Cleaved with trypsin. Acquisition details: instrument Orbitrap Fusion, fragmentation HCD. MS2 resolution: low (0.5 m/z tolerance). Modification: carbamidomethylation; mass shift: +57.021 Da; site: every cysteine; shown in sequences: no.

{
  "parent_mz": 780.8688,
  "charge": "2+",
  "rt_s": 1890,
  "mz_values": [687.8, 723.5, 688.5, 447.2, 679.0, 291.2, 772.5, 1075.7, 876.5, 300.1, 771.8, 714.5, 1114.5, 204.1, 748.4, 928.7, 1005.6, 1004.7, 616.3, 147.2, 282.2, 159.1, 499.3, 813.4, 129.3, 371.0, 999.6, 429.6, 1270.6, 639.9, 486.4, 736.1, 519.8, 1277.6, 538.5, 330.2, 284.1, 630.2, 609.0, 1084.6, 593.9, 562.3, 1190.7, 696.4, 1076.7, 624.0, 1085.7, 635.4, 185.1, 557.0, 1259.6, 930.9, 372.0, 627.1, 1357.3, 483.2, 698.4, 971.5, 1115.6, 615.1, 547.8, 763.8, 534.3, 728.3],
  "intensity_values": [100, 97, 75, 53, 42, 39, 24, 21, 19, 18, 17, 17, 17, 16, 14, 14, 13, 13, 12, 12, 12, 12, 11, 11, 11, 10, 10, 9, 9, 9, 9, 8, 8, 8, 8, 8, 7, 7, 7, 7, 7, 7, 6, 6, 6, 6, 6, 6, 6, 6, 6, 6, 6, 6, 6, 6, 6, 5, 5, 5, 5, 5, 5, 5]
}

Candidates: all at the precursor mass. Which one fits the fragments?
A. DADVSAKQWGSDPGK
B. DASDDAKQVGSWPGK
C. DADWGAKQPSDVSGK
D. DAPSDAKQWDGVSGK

DAPSDAKQWDGVSGK, listed as D. b and y ions that find a matching peak: 8 for A, 8 for B, 12 for C and 25 for D.

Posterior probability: 0.99
Ions assigned: y1-H2O (129.3), y1 (147.2), y2 (204.1), b3 (284.1), y3 (291.2), y5 (447.2), b5 (486.4), y10++ (538.5), y6 (562.3), y13-H2O++ (679.0), y13++ (687.8), y14-H2O++ (714.5), y14++ (723.5), y7 (748.4), precursor-H2O++ (771.8), b8 (813.4), y8 (876.5), a9 (971.5), b9 (999.6), y9 (1004.7), y10 (1075.7), y10 isotope (1076.7), b10 (1114.5), b10 isotope (1115.6), y11 (1190.7), y12-H2O (1259.6), b12 (1270.6), y12 (1277.6)